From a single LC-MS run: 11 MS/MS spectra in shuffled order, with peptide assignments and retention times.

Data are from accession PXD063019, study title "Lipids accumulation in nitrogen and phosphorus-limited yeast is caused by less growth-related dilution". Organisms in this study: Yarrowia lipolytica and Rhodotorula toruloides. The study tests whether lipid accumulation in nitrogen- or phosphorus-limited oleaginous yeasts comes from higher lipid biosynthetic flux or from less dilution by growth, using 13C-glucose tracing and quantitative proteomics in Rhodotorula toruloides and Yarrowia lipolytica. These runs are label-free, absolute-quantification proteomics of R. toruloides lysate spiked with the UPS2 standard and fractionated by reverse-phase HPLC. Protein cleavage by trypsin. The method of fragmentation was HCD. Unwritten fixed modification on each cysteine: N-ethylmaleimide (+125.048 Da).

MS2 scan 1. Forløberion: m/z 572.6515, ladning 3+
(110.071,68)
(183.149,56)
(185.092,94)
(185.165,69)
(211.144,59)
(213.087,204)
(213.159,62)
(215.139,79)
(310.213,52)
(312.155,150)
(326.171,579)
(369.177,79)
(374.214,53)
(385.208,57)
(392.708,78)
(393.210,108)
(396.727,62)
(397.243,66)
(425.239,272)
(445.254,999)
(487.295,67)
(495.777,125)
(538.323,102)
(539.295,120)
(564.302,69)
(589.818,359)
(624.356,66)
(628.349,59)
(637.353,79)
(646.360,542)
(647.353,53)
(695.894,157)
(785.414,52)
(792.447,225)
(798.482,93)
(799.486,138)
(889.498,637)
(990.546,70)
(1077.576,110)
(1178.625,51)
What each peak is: y3 (374.214) | y4 (487.295) | y5 (624.356) | y7 (792.447) | y7(2+) (396.727) | y8 (889.498) | y8(2+) (445.254) | y9 (990.546) | y9(2+) (495.777) | y10 (1077.576) | y10(2+) (539.295) | y11 (1178.625) | y11(2+) (589.818) | y12(2+) (646.360) | y13(2+) (695.894) | b2 (213.087) | b3 (326.171) | b4 (425.239) | b5 (538.323) | y12-H2O(2+) (637.353) | a2 (185.092) | a4 (397.243) | internal-PL-CO (183.149) | internal-LV-CO (185.165) | internal-PL (211.144) | internal-LV (213.159) | internal-LT (215.139) | internal-PLV (310.213) | imm. H (110.071)
Suggested sequence: DPLVLTSTPPAHLAQR (secure)
RT: 55.9 min

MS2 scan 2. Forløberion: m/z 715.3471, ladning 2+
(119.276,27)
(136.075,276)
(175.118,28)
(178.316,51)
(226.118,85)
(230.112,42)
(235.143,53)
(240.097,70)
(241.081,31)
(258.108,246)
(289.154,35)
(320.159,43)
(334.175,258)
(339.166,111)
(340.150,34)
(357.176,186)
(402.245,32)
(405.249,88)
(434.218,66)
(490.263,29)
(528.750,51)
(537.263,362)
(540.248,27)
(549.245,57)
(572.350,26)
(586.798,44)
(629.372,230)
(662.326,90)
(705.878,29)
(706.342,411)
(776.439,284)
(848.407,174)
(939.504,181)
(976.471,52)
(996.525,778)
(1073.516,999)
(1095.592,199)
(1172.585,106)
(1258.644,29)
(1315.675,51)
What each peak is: y1 (175.118) | y4 (434.218) | y5 (549.245) | y6 (662.326) | y7 (848.407) | y8 (976.471) | y9 (1073.516) | y9(2+) (537.263) | y10 (1172.585) | y10(2+) (586.798) | b2 (258.108) | b3 (357.176) | y9-NH3(2+) (528.750) | b2-H2O (240.097) | b2-NH3 (241.081) | b3-H2O (339.166) | b3-NH3 (340.150) | a2 (230.112) | p-H2O(2+) (706.342) | internal-PQ (226.118)
Suggested sequence: QEVPQWLDAMGR (secure)
RT: 68.8 min

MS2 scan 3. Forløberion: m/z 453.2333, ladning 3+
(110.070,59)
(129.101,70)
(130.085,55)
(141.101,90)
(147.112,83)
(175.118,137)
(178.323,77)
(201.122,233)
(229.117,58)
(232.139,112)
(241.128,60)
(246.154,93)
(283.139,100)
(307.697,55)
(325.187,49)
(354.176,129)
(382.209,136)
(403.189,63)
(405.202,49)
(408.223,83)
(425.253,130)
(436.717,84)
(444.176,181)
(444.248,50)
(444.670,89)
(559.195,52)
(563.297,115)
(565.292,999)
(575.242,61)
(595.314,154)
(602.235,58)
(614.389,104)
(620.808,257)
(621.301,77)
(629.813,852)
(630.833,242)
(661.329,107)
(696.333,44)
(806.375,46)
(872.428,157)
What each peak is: y1 (175.118) | y2 (246.154) | y5 (563.297) | y8 (872.428) | y8(2+) (436.717) | y10(2+) (565.292) | y11(2+) (629.813) | b2 (229.117) | y11-H2O(2+) (620.808) | y11-NH3(2+) (621.301) | a2 (201.122)
Suggested sequence: VETRPPDSMVAR (secure)
RT: 29.4 min

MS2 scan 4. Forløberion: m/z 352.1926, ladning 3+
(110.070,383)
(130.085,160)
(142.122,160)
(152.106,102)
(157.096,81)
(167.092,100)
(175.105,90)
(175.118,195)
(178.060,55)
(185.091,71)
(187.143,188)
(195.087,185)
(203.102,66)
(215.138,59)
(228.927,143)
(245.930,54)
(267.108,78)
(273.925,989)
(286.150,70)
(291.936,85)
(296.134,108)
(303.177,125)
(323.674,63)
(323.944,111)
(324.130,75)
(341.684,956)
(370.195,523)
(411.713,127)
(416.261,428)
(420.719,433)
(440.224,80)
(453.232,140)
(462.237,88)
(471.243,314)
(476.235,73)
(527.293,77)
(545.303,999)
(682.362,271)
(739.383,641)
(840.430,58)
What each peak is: y1 (175.118) | y2 (303.177) | y3 (416.261) | y4 (545.303) | y5 (682.362) | y5(2+) (341.684) | y6 (739.383) | y6(2+) (370.195) | y7 (840.430) | y7(2+) (420.719) | y8(2+) (471.243) | b2 (215.138) | y2-NH3 (286.150) | y4-H2O (527.293) | y7-H2O(2+) (411.713) | y8-H2O(2+) (462.237) | a2 (187.143) | internal-GH-CO (167.092) | internal-TT-CO (175.105) | internal-TT-H2O (185.091) | internal-GH (195.087) | internal-TT (203.102) | internal-HE (267.108) | internal-TGH (296.134) | internal-GHE (324.130) | imm. H (110.070)
Suggested sequence: LTTGHELQR (secure)
RT: 18.3 min

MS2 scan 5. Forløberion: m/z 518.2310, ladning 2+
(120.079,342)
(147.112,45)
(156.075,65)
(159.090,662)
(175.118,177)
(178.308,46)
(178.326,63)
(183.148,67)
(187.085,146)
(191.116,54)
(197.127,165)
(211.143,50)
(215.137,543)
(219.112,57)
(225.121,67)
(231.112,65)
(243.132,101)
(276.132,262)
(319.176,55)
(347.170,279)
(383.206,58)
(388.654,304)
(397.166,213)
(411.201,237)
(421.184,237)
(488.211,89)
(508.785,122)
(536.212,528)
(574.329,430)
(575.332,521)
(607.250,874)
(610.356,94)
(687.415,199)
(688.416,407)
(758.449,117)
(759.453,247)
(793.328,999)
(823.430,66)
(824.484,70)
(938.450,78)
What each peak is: y1 (175.118) | y3 (421.184) | y4 (536.212) | y5 (607.250) | y6 (793.328) | y6(2+) (397.166) | b2 (243.132) | y6-NH3(2+) (388.654) | b2-H2O (225.121) | b3-H2O (411.201) | a2 (215.137) | imm. W (159.090)
Suggested sequence: ELWADMDR (secure)
Further peaks fit a co-eluting peptide: GAFAIGTQIR/2 at m/z 517.29, with b3 (276.132) | b4 (347.170) | y5 (574.329) | y6 (687.415) | y7 (758.449)
RT: 51.7 min

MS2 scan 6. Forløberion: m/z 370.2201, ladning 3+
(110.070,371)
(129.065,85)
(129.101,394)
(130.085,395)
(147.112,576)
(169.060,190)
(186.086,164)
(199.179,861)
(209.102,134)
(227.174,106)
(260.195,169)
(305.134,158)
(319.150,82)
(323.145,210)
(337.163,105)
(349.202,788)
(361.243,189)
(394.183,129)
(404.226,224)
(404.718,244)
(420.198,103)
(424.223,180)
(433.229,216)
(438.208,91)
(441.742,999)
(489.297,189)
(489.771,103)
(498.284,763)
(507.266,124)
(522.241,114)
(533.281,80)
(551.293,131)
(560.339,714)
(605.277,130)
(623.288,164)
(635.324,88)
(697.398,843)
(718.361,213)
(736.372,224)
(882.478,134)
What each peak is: y1 (147.112) | y2 (260.195) | y3 (361.243) | y4 (489.297) | y5 (560.339) | y6 (697.398) | y6(2+) (349.202) | y8 (882.478) | y8(2+) (441.742) | y9(2+) (498.284) | b2 (227.174) | y1-H2O (129.101) | y1-NH3 (130.085) | y7-H2O(2+) (404.226) | y7-NH3(2+) (404.718) | y8-NH3(2+) (433.229) | y9-NH3(2+) (489.771) | a2 (199.179) | internal-GQ (186.086) | internal-HA (209.102) | internal-GQH (323.145) | internal-QHA (337.163) | internal-GQHA (394.183) | internal-HAQT (438.208) | imm. H (110.070)
Suggested sequence: LLGQHAQTLK (secure)
RT: 25.2 min

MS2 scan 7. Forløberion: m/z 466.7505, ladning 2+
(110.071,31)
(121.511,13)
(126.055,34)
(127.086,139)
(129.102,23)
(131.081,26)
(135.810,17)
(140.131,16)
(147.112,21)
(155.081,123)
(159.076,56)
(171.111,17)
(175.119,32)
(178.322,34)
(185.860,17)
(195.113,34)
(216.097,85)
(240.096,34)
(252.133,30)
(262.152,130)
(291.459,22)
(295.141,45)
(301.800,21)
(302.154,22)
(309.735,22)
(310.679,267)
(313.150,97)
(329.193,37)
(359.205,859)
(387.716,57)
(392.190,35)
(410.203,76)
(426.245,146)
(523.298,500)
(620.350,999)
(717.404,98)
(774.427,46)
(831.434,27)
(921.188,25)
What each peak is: y1 (175.119) | y3 (329.193) | y4 (426.245) | y5 (523.298) | y5(2+) (262.152) | y6 (620.350) | y6(2+) (310.679) | y7 (717.404) | y7(2+) (359.205) | y8 (774.427) | y8(2+) (387.716) | b2 (159.076) | b3 (216.097) | b4 (313.150) | b5 (410.203) | b4-H2O (295.141) | b5-H2O (392.190) | a2 (131.081) | internal-GP-CO (127.086) | internal-GP (155.081) | internal-PP (195.113) | internal-GPP (252.133)
Suggested sequence: TGGPPPPPGR (secure)
RT: 18.0 min

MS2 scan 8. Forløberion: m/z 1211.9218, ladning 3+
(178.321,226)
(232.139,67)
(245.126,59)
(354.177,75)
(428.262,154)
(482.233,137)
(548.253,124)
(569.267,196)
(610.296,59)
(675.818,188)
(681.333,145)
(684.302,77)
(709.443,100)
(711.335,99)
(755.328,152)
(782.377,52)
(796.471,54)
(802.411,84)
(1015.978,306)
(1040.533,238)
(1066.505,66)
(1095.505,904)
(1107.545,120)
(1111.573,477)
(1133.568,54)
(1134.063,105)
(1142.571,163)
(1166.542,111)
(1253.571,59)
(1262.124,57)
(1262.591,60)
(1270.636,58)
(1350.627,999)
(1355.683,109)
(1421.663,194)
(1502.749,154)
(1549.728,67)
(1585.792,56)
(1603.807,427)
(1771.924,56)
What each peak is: y2 (232.139) | y4 (482.233) | y5 (569.267) | y6 (684.302) | y7 (755.328) | y11 (1095.505) | y11(2+) (548.253) | y12 (1166.542) | y13 (1253.571) | y14 (1350.627) | y14(2+) (675.818) | y15 (1421.663) | y15(2+) (711.335) | y16 (1549.728) | y21(2+) (1015.978) | y22(2+) (1066.505) | b4 (428.262) | b7 (709.443) | b8 (796.471) | b10 (1040.533) | b11 (1111.573) | b13 (1355.683) | b14 (1502.749) | b15 (1603.807) | b15(2+) (802.411) | b17 (1771.924) | b22(2+) (1142.571) | b15-H2O (1585.792) | b22-H2O(2+) (1133.568) | b22-NH3(2+) (1134.063) | internal-PF (245.126) | internal-PAGQ (354.177) | internal-PAGQQQ (610.296)
Suggested sequence: RAVTPALSEDAPFFTPAGQQQAPSAPGSVADSSYGR (secure)
RT: 68.3 min

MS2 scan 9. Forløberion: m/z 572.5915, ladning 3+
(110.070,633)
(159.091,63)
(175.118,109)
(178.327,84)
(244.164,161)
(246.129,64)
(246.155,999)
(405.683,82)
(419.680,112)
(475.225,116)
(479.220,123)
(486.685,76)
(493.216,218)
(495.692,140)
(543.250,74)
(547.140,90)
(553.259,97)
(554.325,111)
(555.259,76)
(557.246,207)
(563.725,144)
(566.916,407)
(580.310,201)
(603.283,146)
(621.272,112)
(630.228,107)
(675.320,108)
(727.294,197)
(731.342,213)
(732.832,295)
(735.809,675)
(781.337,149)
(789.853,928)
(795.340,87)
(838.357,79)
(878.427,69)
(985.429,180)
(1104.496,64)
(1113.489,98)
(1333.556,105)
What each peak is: y1 (175.118) | y2 (246.155) | y4 (475.225) | y5 (603.283) | y6 (731.342) | y10(2+) (675.320) | y11(2+) (732.832) | y12(2+) (789.853) | b6 (838.357) | b6(2+) (419.680) | b7 (985.429) | b7(2+) (493.216) | b8 (1113.489) | b8(2+) (557.246) | b9(2+) (621.272) | b11(2+) (735.809) | y12-NH3(2+) (781.337) | b11-NH3(2+) (727.294) | p-NH3(3+) (566.916) | imm. H (110.070) | imm. W (159.091)
Suggested sequence: HNDREWFQQNDAR (secure)
RT: 28.5 min

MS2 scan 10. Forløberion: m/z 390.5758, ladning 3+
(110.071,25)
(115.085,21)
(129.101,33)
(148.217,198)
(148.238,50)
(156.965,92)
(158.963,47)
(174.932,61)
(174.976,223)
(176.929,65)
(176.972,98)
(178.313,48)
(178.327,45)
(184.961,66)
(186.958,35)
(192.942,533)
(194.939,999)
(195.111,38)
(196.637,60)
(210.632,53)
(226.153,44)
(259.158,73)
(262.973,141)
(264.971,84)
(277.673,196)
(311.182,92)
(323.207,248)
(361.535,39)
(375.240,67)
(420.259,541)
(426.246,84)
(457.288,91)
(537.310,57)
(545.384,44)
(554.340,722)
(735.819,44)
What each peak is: y4 (457.288) | y5 (554.340) | y5(2+) (277.673) | b2 (226.153) | b3 (323.207) | b4 (420.259) | b4(2+) (210.632) | b5(2+) (259.158) | y1-H2O (129.101) | y5-NH3 (537.310) | internal-PGR (311.182)
Suggested sequence: KPPPPVPGRPK (secure)
RT: 17.0 min

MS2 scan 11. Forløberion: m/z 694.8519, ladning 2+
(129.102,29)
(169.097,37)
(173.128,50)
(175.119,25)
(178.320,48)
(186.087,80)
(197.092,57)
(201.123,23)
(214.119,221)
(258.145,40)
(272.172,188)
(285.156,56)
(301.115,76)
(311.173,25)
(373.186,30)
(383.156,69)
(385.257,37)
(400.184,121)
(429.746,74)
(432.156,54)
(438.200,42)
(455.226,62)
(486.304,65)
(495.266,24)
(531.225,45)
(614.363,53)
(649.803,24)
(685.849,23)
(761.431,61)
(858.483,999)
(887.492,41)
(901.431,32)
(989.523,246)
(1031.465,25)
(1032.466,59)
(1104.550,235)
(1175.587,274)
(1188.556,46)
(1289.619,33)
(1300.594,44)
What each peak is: y1 (175.119) | y2 (272.172) | y3 (385.257) | y4 (486.304) | y5 (614.363) | y6 (761.431) | y7 (858.483) | y7(2+) (429.746) | y8 (989.523) | y8(2+) (495.266) | y9 (1104.550) | y10 (1175.587) | b2 (214.119) | b3 (285.156) | b4 (400.184) | b5 (531.225) | b2-NH3 (197.092) | b4-NH3 (383.156) | p-H2O(2+) (685.849) | internal-NA (186.087) | internal-NAD (301.115) | internal-PFQ (373.186) | internal-NADM (432.156)
Suggested sequence: VNADMPFQTIPR (secure)
RT: 60.8 min